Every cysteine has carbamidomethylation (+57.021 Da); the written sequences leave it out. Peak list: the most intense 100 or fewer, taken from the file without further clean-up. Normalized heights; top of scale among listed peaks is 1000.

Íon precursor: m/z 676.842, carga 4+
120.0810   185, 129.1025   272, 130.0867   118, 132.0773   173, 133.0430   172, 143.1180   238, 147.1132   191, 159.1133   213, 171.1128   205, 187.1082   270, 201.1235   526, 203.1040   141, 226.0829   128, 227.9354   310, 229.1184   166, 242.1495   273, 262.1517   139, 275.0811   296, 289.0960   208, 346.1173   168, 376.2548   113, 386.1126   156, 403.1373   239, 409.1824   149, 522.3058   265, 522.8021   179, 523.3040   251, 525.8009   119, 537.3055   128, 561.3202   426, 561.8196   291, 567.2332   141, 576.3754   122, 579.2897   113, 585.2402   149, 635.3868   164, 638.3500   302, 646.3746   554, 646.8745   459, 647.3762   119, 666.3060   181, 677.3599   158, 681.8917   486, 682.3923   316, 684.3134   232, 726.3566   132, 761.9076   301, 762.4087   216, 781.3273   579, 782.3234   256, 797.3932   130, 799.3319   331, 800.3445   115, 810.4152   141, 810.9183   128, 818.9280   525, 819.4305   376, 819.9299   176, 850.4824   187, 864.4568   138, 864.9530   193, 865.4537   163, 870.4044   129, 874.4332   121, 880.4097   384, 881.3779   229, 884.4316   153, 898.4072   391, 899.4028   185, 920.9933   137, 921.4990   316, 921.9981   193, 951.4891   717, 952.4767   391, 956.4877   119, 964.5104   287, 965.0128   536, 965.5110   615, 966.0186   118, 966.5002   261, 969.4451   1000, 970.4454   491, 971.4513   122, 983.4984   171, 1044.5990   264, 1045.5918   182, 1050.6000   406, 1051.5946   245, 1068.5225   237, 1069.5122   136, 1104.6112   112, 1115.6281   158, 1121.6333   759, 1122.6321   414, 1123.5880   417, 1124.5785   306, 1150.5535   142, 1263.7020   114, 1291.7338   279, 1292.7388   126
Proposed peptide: ENFGHVDVAVNCAGIAVANKTYNLK
Confidence: very high
Modifications: only the fixed ones | Calculated monoisotopic mass: 2703.3439 Da | Share of listed intensity explained: 57% | Bonds covered: 14 of 24 | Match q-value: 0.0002
Explained peaks: 969.4451 -> b9; 1121.6333 -> y10; 781.3273 -> b7-18; 646.3746 -> y12^2; 818.9280 -> y15^2; 970.4454 -> b9+i; 681.8917 -> y13^2; 646.8745 -> y12^2+i; 561.3202 -> y10^2; 1122.6321 -> y10+i; 1050.6000 -> y9; 898.4072 -> b8; 819.4305 -> y15^2+i; 799.3319 -> b7; 682.3923 -> y13^2+i; 638.3500 -> y5; 761.9076 -> y14^2; 275.0811 -> int NC; 561.8196 -> y10^2+i; 1291.7338 -> y12; 242.1495 -> int AGI; 129.1025 -> y1-18; 1051.5946 -> y9+i; 403.1373 -> int NCAG; 143.1180 -> int VA-28; 1068.5225 -> b10; 684.3134 -> b6; 881.3779 -> b8-17; 762.4087 -> y14^2+i; 289.0960 -> int CAG; 171.1128 -> int VA; 147.1132 -> y1; 120.0810 -> immonium F; 899.4028 -> b8+i; 666.3060 -> b6-18; 819.9299 -> y15^2+2i; 133.0430 -> immonium C(cam); 346.1173 -> int NCA; 585.2402 -> b5; 409.1824 -> int GHVD; 567.2332 -> b5-18; 810.4152 -> y15-17^2; 226.0829 -> b2-18; 810.9183 -> y15-17^2+i; 537.3055 -> y4; 1292.7388 -> y12+i; 971.4513 -> b9+2i; 525.8009 -> y9^2; 647.3762 -> y12^2+2i; 130.0867 -> y1-17; 1104.6112 -> y10-17
Likely also present: DLGTDSQIFISR, charge 2, m/z 676.35; its peaks: 229.1184 -> b2; 262.1517 -> y2; 522.3058 -> y4; 635.3868 -> y5; 850.4824 -> y7; 965.5110 -> y8

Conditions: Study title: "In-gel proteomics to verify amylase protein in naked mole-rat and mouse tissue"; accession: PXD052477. Organisms in this study: Mus musculus and Heterocephalus glaber. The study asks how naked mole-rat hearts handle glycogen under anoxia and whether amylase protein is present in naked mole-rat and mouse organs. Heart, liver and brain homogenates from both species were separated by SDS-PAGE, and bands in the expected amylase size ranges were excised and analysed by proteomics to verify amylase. Sample conditions: extract: in-gel tryptic digest. Protein digestion was performed with trypsin. The fragmentation method was HCD, and the measurements were made on Orbitrap Exploris 480.